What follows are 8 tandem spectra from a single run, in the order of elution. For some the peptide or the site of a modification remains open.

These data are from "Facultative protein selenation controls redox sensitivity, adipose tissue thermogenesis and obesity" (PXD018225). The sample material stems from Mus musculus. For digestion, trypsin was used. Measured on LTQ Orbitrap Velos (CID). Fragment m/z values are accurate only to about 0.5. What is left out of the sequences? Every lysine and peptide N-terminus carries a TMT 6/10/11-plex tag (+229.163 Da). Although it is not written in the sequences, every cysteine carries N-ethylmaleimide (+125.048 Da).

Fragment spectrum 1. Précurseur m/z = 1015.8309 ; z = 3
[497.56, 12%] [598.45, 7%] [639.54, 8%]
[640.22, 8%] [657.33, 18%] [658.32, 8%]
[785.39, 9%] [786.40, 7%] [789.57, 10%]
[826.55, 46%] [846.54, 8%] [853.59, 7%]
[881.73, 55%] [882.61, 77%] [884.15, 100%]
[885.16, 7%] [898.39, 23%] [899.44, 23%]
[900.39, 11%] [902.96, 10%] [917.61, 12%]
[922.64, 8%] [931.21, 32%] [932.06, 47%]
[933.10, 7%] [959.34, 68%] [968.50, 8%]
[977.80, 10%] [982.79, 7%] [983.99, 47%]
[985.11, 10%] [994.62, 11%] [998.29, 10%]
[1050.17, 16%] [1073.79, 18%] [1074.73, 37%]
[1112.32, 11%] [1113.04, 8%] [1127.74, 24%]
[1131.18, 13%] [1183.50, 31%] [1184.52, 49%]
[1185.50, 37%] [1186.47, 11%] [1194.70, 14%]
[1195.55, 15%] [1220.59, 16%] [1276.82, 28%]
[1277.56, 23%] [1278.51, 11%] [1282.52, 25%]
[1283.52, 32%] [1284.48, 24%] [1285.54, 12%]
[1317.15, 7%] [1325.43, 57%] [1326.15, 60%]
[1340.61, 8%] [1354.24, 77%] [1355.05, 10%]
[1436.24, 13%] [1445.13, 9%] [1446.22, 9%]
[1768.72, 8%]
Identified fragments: no ion series assigned
Peptide call: unassigned

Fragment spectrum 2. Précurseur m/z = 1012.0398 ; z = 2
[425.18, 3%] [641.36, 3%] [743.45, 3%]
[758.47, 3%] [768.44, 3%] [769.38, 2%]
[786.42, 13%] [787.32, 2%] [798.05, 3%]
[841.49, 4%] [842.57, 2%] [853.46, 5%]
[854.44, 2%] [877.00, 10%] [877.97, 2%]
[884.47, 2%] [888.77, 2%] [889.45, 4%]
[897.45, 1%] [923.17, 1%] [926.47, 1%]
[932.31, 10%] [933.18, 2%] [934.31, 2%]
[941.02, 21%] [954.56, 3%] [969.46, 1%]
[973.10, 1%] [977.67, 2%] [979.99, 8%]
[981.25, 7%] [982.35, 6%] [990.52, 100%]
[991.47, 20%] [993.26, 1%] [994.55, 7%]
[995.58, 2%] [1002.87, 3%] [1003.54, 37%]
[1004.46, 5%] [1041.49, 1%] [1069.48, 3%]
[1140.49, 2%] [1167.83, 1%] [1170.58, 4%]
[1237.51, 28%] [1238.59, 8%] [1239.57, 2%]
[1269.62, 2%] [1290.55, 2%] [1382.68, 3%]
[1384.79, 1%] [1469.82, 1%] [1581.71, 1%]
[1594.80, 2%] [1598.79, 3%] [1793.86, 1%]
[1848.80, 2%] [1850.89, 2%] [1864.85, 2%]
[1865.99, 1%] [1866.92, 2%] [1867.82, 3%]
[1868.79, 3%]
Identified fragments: 853.46 -> y5, 954.56 -> y6, 1269.62 -> y9, 1594.80 -> y11, 798.05 -> y11^2, 1069.48 -> b7, 1170.58 -> b8, 1848.80 -> b12, 854.44 -> y5+i
Peptide call: AQPCEVSTYAKSR
How sure: 0.85
Could also be: something else (0.15)
Chemical formula: C82[13C]8H145N21[15N]2O27S
Share of listed intensity explained: 7%
Backbone bonds with an ion: 5 of 12
Protein match: Diacylglycerol kinase alpha (Dgka, O88673)
Organism: Mus musculus

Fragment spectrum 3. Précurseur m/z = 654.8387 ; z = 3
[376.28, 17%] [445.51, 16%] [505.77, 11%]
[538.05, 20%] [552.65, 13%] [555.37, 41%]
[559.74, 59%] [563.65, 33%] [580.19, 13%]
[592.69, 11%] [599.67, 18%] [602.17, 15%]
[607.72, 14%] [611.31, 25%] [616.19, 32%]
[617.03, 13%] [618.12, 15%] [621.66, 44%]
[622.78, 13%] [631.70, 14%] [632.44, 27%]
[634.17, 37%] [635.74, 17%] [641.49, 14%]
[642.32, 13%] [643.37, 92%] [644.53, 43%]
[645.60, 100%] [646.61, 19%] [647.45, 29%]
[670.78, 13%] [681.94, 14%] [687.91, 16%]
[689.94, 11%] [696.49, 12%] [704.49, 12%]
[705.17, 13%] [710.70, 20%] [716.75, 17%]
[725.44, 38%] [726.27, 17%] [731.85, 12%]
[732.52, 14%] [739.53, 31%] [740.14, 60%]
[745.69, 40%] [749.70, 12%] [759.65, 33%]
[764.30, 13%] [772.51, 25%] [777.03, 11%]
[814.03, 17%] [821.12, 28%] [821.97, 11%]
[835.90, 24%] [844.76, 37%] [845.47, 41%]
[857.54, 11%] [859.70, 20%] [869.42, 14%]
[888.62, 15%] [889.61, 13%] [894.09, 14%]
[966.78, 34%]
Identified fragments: no ion series assigned
Peptide call: none found

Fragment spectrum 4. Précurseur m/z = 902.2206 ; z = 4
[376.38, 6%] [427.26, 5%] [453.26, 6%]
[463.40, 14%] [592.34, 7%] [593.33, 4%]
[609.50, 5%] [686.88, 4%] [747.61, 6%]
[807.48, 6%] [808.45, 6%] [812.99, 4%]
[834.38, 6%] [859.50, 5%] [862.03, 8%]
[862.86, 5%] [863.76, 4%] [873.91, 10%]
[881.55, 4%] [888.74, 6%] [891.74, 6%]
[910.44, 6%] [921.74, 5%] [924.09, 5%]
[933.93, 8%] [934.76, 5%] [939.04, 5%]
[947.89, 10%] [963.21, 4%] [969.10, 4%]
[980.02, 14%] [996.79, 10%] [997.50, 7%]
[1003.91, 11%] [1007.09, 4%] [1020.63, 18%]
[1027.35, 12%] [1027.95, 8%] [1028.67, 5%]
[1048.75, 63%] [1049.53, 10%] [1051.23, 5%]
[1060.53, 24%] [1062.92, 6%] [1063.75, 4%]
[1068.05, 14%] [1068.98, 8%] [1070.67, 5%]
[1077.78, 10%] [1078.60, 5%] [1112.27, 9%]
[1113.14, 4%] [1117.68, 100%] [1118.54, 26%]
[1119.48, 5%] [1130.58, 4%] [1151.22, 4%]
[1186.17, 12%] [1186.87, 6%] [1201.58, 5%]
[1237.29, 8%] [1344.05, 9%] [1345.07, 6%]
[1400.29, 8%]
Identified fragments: 376.38 -> y1, 463.40 -> y2, 592.34 -> y3, 807.48 -> y5, 1151.22 -> y16^2, 1068.05 -> b13^2, 1117.68 -> b14^2, 1201.58 -> b16^2, 1237.29 -> b17^2, 1344.05 -> b19^2, 1400.29 -> b20^2, 1048.75 -> b23^3, 1077.78 -> y15-H2O^2
Peptide call: GSNTCELVFEDCKVPAANVLSQESK
How sure: 0.99
Could also be: n/a
Chemical formula: C148[13C]12H256N35[15N]3O51S2
Share of listed intensity explained: 40%
Backbone bonds with an ion: 10 of 24
Protein match: Isovaleryl-CoA dehydrogenase, mitochondrial (Ivd, Q9JHI5)
Organism: Mus musculus

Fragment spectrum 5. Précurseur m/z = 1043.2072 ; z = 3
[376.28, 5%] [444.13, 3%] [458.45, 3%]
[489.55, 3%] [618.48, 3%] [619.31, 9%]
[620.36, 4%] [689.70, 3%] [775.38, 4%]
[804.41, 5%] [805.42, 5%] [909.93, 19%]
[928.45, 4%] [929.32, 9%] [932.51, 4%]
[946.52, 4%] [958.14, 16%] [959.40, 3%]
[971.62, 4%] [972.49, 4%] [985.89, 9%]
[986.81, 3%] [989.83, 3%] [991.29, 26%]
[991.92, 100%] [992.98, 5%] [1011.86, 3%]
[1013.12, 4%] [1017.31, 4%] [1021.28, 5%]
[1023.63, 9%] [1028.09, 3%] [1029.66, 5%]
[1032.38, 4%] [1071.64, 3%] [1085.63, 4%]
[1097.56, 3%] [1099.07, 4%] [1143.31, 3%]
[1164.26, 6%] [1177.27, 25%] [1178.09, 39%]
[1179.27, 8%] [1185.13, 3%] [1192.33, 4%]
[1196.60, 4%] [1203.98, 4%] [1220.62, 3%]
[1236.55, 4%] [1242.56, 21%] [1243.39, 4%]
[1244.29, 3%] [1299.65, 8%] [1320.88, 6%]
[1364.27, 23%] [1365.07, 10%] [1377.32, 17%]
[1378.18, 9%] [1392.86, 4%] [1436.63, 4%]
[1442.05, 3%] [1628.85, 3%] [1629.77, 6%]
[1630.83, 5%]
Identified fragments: no ion series assigned
Peptide call: no peptide assigned

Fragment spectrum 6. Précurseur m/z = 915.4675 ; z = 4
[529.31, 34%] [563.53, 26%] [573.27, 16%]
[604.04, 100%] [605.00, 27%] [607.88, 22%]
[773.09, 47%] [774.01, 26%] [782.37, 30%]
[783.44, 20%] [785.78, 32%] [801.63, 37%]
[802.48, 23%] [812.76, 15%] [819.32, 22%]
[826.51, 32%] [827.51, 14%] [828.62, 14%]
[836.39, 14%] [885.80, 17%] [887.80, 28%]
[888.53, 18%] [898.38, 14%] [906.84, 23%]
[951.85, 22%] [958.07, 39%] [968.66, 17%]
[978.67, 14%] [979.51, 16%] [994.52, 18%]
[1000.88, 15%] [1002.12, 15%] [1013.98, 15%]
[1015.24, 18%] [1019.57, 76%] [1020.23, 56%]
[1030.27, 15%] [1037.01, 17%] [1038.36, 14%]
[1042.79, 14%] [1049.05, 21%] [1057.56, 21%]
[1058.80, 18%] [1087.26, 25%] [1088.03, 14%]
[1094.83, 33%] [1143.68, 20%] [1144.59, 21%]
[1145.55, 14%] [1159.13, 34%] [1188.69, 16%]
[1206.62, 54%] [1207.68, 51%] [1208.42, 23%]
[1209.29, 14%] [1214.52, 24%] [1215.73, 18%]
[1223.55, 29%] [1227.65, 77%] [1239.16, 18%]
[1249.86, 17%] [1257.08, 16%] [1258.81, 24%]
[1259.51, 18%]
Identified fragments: 826.51 -> y7, 1206.62 -> y11, 604.04 -> y11^2, 773.09 -> y15^2, 801.63 -> y16^2, 1037.01 -> y20^2, 1223.55 -> y23^2, 1258.81 -> y24^2, 529.31 -> b3, 782.37 -> b6, 1143.68 -> b9, 1049.05 -> b18-H2O^2, 783.44 -> b6+i, 827.51 -> y7+i, 1207.68 -> y11+i
Peptide call: GLEPGVFTLAEEDDEPEGPPGSPGPEPQTVLLR
How sure: 0.90
Could also be: n/a
Chemical formula: C159[13C]4H253N38[15N]O56
Share of listed intensity explained: 32%
Backbone bonds with an ion: 9 of 32
Protein match: Anoctamin-8 (Ano8, Q6PB70)
Organism: Mus musculus

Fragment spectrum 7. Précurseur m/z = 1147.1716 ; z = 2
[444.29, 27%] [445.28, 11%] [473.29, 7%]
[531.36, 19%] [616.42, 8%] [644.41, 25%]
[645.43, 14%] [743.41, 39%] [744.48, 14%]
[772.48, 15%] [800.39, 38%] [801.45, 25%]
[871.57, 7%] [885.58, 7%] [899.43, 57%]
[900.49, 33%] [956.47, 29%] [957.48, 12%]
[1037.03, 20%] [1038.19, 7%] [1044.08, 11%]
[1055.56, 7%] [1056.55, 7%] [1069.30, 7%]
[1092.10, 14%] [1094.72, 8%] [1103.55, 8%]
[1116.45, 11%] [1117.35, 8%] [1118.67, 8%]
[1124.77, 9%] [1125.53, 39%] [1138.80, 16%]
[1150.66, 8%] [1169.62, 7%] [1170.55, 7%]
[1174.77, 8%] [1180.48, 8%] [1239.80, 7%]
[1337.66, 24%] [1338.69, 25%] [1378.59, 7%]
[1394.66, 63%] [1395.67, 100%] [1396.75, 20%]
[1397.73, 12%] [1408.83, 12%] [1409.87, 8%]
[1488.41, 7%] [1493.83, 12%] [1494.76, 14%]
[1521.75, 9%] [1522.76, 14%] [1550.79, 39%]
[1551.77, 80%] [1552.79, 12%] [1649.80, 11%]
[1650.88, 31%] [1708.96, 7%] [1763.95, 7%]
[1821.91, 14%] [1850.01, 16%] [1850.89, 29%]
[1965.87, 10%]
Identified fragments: 473.29 -> y4, 772.48 -> y6, 885.58 -> y7, 1055.56 -> y9, 1169.62 -> y10, 1337.66 -> y12, 1394.66 -> y13, 1493.83 -> y14, 1550.79 -> y15, 1649.80 -> y16, 1850.01 -> y18, 444.29 -> b2, 531.36 -> b3, 644.41 -> b4, 743.41 -> b5, 800.39 -> b6, 899.43 -> b7, 956.47 -> b8, 1408.83 -> b13, 1521.75 -> b14, 616.42 -> a4, 871.57 -> a7, 645.43 -> b4+i, 744.48 -> b5+i, 801.45 -> b6+i, 900.49 -> b7+i, 957.48 -> b8+i, 1338.69 -> y12+i, 1409.87 -> b13+i
Peptide call: VDSLVGVGPANGLLWIGLQR
How sure: 0.99
Could also be: n/a
Chemical formula: C102[13C]4H174N27[15N]O28
Share of listed intensity explained: 51%
Backbone bonds with an ion: 12 of 19
Protein match: Endosialin (Cd248, Q91V98)
Organism: Mus musculus

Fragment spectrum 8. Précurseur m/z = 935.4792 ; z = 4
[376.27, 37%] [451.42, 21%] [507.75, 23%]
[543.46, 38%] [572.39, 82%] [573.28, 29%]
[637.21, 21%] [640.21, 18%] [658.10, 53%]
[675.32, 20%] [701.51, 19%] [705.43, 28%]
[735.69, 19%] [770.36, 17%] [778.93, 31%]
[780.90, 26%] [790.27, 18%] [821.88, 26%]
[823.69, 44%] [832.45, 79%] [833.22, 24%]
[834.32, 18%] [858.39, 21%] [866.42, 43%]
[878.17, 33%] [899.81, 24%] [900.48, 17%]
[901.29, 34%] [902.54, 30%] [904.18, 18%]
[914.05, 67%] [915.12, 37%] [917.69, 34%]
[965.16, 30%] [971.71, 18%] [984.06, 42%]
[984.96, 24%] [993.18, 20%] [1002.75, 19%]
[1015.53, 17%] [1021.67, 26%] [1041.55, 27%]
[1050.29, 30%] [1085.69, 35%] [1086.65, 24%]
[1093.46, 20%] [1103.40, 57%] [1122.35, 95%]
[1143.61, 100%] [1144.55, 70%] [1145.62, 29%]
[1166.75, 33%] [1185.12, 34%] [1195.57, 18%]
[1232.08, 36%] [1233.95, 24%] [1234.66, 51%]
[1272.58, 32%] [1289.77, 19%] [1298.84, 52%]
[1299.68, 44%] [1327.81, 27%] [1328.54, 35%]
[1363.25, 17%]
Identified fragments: 376.27 -> y1, 705.43 -> y4, 1143.61 -> y7, 1272.58 -> y8, 878.17 -> y12^2, 1363.25 -> y21^2, 701.51 -> b5, 451.42 -> b7^2, 1085.69 -> b9, 899.81 -> b15^2, 993.18 -> b17^2, 1021.67 -> b18^2, 1103.40 -> b19^2, 1233.95 -> b21^2, 1298.84 -> b22^2, 770.36 -> b6-H2O, 984.06 -> b17-H2O^2, 1289.77 -> b22-H2O^2, 1327.81 -> b12 or y20^2, 1086.65 -> b9+i, 1144.55 -> y7+i
Peptide call: SSPSLSILAGGQCNESVGYYVEPCIIESK
How sure: 0.90
Could also be: n/a
Chemical formula: C159[13C]8H262N36[15N]2O54S2
Share of listed intensity explained: 34%
Backbone bonds with an ion: 12 of 28
Protein match: Delta-1-pyrroline-5-carboxylate dehydrogenase, mitochondrial (Aldh4a1, Q8CHT0)
Organism: Mus musculus